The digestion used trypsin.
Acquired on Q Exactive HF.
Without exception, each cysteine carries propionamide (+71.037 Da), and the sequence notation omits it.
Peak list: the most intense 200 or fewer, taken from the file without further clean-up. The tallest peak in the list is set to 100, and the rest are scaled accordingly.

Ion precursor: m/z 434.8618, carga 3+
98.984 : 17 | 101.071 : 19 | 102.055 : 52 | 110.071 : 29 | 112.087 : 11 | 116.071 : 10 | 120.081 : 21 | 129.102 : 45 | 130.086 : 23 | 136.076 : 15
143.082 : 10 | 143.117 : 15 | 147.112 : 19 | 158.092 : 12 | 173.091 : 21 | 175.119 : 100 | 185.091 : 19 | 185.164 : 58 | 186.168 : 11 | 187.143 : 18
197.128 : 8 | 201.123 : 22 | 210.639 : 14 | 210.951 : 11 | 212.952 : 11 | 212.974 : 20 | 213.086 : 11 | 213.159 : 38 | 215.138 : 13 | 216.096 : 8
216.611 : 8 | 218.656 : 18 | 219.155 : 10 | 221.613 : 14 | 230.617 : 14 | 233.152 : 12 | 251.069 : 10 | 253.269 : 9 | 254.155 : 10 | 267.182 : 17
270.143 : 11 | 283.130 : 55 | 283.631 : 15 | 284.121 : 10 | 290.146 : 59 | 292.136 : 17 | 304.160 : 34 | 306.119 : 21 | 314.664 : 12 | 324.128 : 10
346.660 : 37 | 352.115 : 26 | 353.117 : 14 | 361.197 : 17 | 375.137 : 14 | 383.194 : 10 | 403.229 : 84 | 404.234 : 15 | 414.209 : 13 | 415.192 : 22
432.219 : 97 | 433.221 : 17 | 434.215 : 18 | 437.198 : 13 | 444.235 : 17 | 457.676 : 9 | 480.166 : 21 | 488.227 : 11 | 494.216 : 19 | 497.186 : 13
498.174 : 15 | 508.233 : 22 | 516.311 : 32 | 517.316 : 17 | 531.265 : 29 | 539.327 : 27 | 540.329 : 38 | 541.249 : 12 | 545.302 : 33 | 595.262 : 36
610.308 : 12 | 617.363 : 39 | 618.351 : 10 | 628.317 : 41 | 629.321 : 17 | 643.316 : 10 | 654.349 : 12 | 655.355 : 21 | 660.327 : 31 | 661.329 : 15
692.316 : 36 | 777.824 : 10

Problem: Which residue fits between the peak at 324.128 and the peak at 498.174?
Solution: Difference 174.046, in line with cysteine (C) with propionamide (residue mass 174.046).

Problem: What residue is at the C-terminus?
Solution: Arginine [R].

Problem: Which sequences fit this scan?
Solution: EGHCIPSM[+15.9949]WR - 99%

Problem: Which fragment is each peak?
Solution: a1 at 102.055; imm(H) at 110.071; imm(R-NH3) at 112.087; y1-NH3 at 158.092; y1 at 175.119; b3-H2O at 306.119; y5-CH4SO^2 at 314.664; b3 at 324.128; y5^2 at 346.660; y2 at 361.197; y3-CH4SO at 444.235; b4-H2O at 480.166; b4 at 498.174; y3 at 508.233; y4-CH4SO at 531.265; y4 at 595.262; y5-CH4SO at 628.317; y5-CH4SO M+1 at 629.321; y5 at 692.316